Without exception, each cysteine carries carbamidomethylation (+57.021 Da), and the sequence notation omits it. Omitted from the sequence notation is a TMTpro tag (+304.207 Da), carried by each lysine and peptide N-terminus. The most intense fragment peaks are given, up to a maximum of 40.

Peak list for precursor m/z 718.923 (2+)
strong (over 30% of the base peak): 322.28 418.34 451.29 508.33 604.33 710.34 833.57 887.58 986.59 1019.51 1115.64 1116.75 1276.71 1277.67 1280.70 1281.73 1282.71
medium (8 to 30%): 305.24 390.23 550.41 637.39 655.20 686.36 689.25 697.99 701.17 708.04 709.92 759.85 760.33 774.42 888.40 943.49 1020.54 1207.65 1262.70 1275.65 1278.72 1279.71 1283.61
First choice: LGELGLVEFR 99%
Modifications: only the fixed ones | Theoretical neutral mass: 1435.8360 Da | Cleavages seen: 7 of 9 | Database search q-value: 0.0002 | Taxon: Homo sapiens | Precursor neutral mass: 1435.831 Da
Ion assignments: y2 (322.28) | y3 (451.29) | y4 (550.41) | y7 (833.57) | y9 (1019.51) | b1 (418.34) | b3 (604.33) | b5 (774.42) | b6 (887.58) | b7 (986.59) | b8 (1115.64) | b9 (1262.70) | y2-NH3 (305.24) | a1 (390.23) | precursor-H2O^2 (710.34) | b6 isotope (888.40) | y9 isotope (1020.54) | b8 isotope (1116.75)

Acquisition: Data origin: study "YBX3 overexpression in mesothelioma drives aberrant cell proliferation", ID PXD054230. The sample derives from Homo sapiens. OOPS (AGPC phase partition) interfaces and inputs solubilised in RapiGest, reduced, alkylated, trypsin digested, TMTpro labelled, high-pH reverse-phase fractionated; nano-LC C18 on Orbitrap Eclipse, DDA with TMT MS2/MS3. Recorded for this sample: material: cultured cells; mixed conditions: mesothelioma patient-derived cell lines 7T, 8T, 13T and healthy primary control cells. For digestion, trypsin was used. How were the ions fragmented? By CID. MS2 resolution: low (0.5 m/z tolerance).